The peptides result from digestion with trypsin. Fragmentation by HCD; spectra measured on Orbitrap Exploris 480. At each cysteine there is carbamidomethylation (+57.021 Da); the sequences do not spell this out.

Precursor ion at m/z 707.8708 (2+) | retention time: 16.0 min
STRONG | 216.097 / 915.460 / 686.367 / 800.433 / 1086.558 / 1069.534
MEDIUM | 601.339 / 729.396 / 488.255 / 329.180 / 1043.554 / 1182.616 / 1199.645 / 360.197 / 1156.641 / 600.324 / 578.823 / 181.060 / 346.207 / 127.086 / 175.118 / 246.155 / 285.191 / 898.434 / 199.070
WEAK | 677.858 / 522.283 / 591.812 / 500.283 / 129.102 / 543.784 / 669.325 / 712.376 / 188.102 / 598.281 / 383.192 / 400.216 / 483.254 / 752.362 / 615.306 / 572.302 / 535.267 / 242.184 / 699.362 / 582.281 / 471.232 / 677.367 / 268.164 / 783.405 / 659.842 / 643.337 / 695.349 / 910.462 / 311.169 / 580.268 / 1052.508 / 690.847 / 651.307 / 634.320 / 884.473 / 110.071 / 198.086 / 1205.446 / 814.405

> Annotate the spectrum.
y1+ (175.118) | y2+ (246.155) | y3+ (360.197) | y4+ (488.255) | y5+ (601.339) | y6+ (729.396) | y7+ (800.433) | y8+ (915.460) | y9+ (1086.558) | y9++ (543.784) | y10+ (1199.645) | y10++ (600.324) | b2+ (216.097) | b3+ (329.180) | b4+ (500.283) | b5+ (615.306) | b7+ (814.405) | y4-NH3+ (471.232) | y6-NH3+ (712.376) | y7-NH3+ (783.405) | y8-NH3+ (898.434) | y9-NH3+ (1069.534) | y9-NH3++ (535.267) | y10-NH3+ (1182.616) | y10-NH3++ (591.812) | b2-H2O+ (198.086) | b2-NH3+ (199.070) | b3-H2O+ (311.169) | b4-NH3+ (483.254) | b5-NH3+ (598.281) | b8-NH3+ (910.462) | a2+ (188.102) | precursor-NH3++ (699.362) | int IK[Carbamyl] (285.191) | int IK[Carbamyl]D (400.216)

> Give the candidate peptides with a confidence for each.
SQIK[Carbamyl]DAQLQNAR
P(correct): 0.90